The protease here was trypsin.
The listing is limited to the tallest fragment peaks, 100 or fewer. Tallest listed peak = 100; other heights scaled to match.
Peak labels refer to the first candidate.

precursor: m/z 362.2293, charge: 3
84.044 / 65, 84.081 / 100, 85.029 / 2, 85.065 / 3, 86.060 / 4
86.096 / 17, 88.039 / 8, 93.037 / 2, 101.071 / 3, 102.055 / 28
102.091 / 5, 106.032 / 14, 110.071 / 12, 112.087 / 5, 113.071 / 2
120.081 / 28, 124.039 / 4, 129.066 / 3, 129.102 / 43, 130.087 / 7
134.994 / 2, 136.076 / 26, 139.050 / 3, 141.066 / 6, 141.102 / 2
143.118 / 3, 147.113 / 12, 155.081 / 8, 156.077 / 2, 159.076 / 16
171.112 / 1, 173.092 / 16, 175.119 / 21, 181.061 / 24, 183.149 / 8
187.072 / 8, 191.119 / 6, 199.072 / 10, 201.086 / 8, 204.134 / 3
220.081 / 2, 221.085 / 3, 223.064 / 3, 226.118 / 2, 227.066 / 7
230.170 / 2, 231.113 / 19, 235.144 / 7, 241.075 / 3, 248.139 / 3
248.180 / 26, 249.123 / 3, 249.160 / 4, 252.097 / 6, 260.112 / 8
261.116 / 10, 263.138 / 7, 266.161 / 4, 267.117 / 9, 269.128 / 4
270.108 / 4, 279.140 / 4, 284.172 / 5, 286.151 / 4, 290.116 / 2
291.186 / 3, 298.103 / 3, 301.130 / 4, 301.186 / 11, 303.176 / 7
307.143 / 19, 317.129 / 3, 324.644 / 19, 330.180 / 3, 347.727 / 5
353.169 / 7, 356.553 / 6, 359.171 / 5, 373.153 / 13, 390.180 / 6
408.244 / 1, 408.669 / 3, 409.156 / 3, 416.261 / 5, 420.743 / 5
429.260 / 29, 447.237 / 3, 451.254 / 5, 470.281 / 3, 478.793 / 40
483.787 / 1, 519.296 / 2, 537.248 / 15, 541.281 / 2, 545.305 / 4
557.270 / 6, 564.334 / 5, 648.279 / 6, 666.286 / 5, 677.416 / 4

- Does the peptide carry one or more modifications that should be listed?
  The answer is no.

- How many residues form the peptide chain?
  The peptide has 8 residues.

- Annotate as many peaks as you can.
  175.119 y1, 291.186 y4^2, 347.727 y5^2, 429.260 y6^2, 478.793 y7^2, 451.254 y3-NH3, 564.334 y4-NH3, 677.416 y5-NH3, 420.743 y6-NH3^2, 470.281 y7-NH3^2, 356.553 p-NH3^3, 84.081 K-NH3 immonium, 86.096 L/I immonium, 110.071 H immonium, 112.087 R-NH3 immonium, 136.076 Y immonium

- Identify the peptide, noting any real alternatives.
  KVYLIHRR
Match confidence: high, 99%
Not ruled out: none

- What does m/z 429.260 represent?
  At m/z 429.260: y6^2, corresponding to the last 6 residues (YLIHRR), charge 2+.

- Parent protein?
  Thioredoxin reductase (trxB, P56431, Helicobacter pylori), residues 168 to 175.